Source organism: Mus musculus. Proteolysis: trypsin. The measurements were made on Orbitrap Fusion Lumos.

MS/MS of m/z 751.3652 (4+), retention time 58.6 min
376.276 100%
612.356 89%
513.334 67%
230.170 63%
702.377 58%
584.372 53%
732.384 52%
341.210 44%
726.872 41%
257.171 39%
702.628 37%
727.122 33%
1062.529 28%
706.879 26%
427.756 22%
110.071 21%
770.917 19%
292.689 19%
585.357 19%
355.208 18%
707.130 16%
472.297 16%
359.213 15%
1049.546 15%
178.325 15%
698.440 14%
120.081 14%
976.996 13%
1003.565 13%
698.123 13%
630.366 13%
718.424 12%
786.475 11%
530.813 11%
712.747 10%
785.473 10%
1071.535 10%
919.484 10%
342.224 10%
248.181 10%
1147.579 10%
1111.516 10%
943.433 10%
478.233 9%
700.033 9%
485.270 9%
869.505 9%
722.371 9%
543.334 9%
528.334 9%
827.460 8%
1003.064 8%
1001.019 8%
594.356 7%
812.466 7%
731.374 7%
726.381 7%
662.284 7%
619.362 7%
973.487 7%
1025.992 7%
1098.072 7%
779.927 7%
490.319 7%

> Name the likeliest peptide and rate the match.
(+229.16)-EIAS(+79.97)PPC(+45.99)VEK(+229.16)LS(+79.97)DDGNVAHK(+229.16) (very strong, 99%)

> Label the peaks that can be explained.
m/z 110.07: imm(H)
m/z 230.17: cleaved tag
m/z 257.17: y2²⁺
m/z 292.69: y3²⁺
m/z 342.22: y4²⁺
m/z 359.21: b1
m/z 376.28: y1
m/z 427.76: y6²⁺
m/z 472.30: b2
m/z 485.27: y7²⁺
m/z 513.33: y2
m/z 543.33: b3
m/z 584.37: y3
m/z 612.36: b4-H3PO4
m/z 726.87: precursor-H3PO4⁴⁺
m/z 727.12: precursor-H3PO4⁴⁺ isotope
m/z 770.92: b10-H3PO4²⁺
m/z 812.47: y11-H3PO4²⁺
m/z 827.46: b11-H3PO4²⁺
m/z 1001.02: y14-H3PO4²⁺
m/z 1025.99: b14-H3PO4²⁺
m/z 1049.55: y15-H3PO4²⁺
m/z 1098.07: y16-H3PO4²⁺
m/z 1111.52: b16-H3PO4²⁺

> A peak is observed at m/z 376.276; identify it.
The ion y1 accounts for m/z 376.276: the last residue (K), charge 1+.

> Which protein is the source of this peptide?
Microtubule-associated protein (Map4, A0A0G2JFH2), residues 567 to 586.

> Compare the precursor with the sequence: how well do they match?
Referenced to the computed m/z of 751.3648, the error is +0.6 ppm.

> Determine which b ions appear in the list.
b1, b2 and b3.